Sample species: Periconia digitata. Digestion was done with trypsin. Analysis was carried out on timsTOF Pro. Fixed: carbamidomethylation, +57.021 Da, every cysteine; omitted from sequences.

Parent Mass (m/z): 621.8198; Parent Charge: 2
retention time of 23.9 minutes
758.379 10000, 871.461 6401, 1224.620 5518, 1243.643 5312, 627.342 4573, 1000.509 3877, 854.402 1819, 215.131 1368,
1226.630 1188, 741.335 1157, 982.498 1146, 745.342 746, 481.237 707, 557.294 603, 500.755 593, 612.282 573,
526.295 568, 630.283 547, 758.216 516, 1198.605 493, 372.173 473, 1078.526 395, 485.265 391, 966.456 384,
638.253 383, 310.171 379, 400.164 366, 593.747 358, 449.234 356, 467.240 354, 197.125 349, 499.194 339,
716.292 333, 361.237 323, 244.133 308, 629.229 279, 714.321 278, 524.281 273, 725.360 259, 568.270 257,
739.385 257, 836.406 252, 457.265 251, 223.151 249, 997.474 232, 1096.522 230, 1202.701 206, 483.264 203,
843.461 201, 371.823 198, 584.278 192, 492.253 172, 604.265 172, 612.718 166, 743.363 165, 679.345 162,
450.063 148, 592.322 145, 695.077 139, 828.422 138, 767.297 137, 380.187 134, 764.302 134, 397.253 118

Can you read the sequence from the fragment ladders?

The neutral mass calculated from the precursor m/z 621.8198 and charge 2+ is 1241.625 Da.

y-ion series, C-terminus onward, starting at 19.018 (water plus a proton):
y? 397.253: +378.235 = an unread stretch
y? 526.295: +129.042 = E
y? 627.342: +101.047 = T
y? 758.379: +131.037 = M
y? 871.461: +113.082 = L/I
y? 1000.509: +129.048 = E
Spacing between the final y ion and MH+: 242.12 = maybe E + L/I, or K + N; order not shown

b ions: N-terminus first, starting mass one proton (1.007):
b? 372.173: +371.166 = an unread stretch
b? 1096.522: +724.349 = an unread stretch
Subtract the last b ion from the whole peptide (MH+, less water): 128.10 = K

The complement of y 397.253 lies 250.14 from b 1096.522: maybe H + L/I; order not shown

Result: [gap 242.12]ELMTE[gap 250.14]K, incomplete where a mass is shown. I and L are not distinguished.

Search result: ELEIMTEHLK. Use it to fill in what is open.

EL weighs 242.127, for the gap of 242.12.
HL weighs 250.143, for the gap of 250.14.
The whole peptide comes to 1241.633 Da, against 1241.625 measured.

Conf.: 0.99
Peak annotations: 397.253 y3, 526.295 y4, 627.342 y5, 758.379 y6, 871.461 y7, 1000.509 y8, 500.755 y8^2+, 557.294 y9^2+, 372.173 b3, 1096.522 b9, 982.498 y8-H2O, 467.240 b4-H2O, 1078.526 b9-H2O, 380.187 int EHL, 481.237 int TEHL, 499.194 int MTEH